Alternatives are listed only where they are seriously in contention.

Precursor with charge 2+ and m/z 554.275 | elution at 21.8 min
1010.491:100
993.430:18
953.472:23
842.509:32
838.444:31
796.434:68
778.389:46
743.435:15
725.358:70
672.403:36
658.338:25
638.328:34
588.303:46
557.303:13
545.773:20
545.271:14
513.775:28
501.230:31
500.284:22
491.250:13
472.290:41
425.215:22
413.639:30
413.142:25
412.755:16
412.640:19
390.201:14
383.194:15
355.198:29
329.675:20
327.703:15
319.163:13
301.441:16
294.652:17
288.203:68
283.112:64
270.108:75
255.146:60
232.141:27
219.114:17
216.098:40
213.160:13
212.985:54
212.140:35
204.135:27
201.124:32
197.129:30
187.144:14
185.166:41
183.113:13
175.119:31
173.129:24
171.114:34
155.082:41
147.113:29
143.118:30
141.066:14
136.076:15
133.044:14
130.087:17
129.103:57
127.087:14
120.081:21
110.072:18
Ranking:
- PGDLSNVYSR (confidence 99%)
PTMs: none
Share of listed intensity explained: 27%
Cleavages seen: 7 of 9
Assigned peaks: y1 at 175.119; y3 at 425.215; y5 at 638.328; y6 at 725.358; y7 at 838.444; y8 at 953.472; y9 at 1010.491; b2 at 155.082; b3 at 270.108; b4 at 383.194; a2 at 127.087; a4 at 355.198; p-18^2+ at 545.271; imm. Y at 136.076

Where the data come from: The sample originates from Danio rerio. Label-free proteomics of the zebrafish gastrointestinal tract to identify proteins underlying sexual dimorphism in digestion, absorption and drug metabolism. Recorded for this sample: material: gastrointestinal tract. Peptides were generated by digestion with trypsin. The instrument was Q Exactive HF, and the fragmentation method was HCD.